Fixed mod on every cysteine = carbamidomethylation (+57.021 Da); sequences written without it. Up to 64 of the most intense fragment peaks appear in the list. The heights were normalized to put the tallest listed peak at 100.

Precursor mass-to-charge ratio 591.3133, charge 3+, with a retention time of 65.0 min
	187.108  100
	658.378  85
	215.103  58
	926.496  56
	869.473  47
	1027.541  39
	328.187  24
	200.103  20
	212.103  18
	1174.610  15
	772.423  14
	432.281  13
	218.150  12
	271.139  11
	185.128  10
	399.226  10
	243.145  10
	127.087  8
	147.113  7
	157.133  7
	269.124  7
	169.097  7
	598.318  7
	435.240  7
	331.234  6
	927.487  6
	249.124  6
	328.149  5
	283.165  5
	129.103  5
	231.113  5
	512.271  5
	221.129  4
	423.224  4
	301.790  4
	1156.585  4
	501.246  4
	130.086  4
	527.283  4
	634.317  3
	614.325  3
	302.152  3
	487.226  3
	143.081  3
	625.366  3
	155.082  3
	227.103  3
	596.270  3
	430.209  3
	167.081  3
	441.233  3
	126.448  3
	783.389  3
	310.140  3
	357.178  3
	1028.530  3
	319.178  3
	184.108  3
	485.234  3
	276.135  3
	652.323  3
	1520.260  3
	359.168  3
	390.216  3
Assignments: 147.11 y1 +K, 218.15 y2 +A, 331.23 y3 +I, 432.28 y4 +T, 658.38 y6 +PE, 772.42 y7 +N, 869.47 y8 +P, 435.24 y8++, 926.50 y9 +G, 1027.54 y10 +T, 1174.61 y11 +F, 215.10 b2 +DV, 328.19 b3 +I, 399.23 b4 +A, 527.28 b6 +AG, 598.32 b7 +A, 129.10 y1-H2O, 130.09 y1-NH3, 614.33 y12-H2O++, 187.11 a2, 127.09 int. GP-CO, 143.08 int. AA, 155.08 int. GP, 157.13 int. IA-CO, 184.11 int. PN-CO, 185.13 int. IA, 200.10 int. AAG, 212.10 int. PN, 221.13 int. FT-CO, 227.10 int. PE, 231.11 int. FT-H2O, 249.12 int. FT, 269.12 int. GPN, 271.14 int. AAGA, 276.14 int. GAF, 310.14 int. PET-H2O, 328.15 int. PET, 441.23 int. PETI, 512.27 int. PETIA
Likeliest peptide: DVIAAGAFTGPNPETIAK [99%]
Modified residues: none
Mass error: +1.6 ppm
Intensity explained: 87%
Backbone bonds with an ion: 14 of 17
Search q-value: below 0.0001
Protein: Uncharacterized protein (SMACR_08229, A0A8S8ZHP3)
Location: 125-142
Taxon: Sordaria macrospora
Measured neutral mass: 1770.918 Da
Residues the ladder does not order: D1-V2, A5-G6, P13-E14

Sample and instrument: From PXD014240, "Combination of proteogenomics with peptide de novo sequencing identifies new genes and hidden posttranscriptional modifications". Biological source: Sordaria macrospora. The sample: strain: R19027 (wild type); genotype: wild type; genome: PRJNA391581; material: mycelium; time: 7 days; medium: BMM liquid medium; method: trypsin digestion, pH 8. Proteins were subjected to digestion with trypsin.